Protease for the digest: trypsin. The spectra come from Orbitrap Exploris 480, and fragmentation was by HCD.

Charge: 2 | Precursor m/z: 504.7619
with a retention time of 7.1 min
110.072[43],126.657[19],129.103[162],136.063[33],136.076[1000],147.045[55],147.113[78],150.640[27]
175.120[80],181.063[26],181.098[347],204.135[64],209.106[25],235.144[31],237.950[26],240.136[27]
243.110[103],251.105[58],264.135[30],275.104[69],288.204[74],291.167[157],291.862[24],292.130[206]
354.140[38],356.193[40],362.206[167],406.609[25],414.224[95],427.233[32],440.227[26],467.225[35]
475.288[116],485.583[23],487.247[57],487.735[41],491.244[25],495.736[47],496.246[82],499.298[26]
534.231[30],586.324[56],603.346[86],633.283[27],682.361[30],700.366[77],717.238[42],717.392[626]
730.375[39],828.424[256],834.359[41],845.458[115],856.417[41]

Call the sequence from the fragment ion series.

From precursor m/z 504.7619 and charge 2+, the neutral mass comes to 1007.509 Da.

y ladder, read from the C-terminal end, beginning with water plus a proton (19.018):
y1 147.113: +128.095 = K
y2 204.135: +57.022 = G
y3 291.167: +87.032 = S
y4 362.206: +71.039 = A
y5 475.288: +113.082 = L/I
y6 603.346: +128.058 = Q
y7 717.392: +114.046 = N
y8 845.458: +128.066 = Q
Subtract the last y ion from the whole peptide (MH+): 163.06 = Y

The b series goes from the N-terminus, and its starting value is a proton (1.007):
b2 292.130: +291.123 = a gap that could be Q + Y
b4 534.231: +242.101 = a gap that could be N + Q

Record: peptide YQNQLASGK, matched; mass 1007.504 Da, calculated. These steps cannot tell L from I.

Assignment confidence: high, 99%
Explained peaks: 147.113 y1; 204.135 y2; 291.167 y3; 362.206 y4; 475.288 y5; 603.346 y6; 717.392 y7; 845.458 y8; 292.130 b2; 534.231 b4; 129.103 y1-H2O; 586.324 y6-NH3; 700.366 y7-NH3; 828.424 y8-NH3; 414.224 y8-H2O 2+; 275.104 b2-NH3; 264.135 a2; 496.246 precursor-NH3 2+; 243.110 internal-QN; 356.193 internal-NQL; 427.233 internal-NQLA; 136.076 imm Y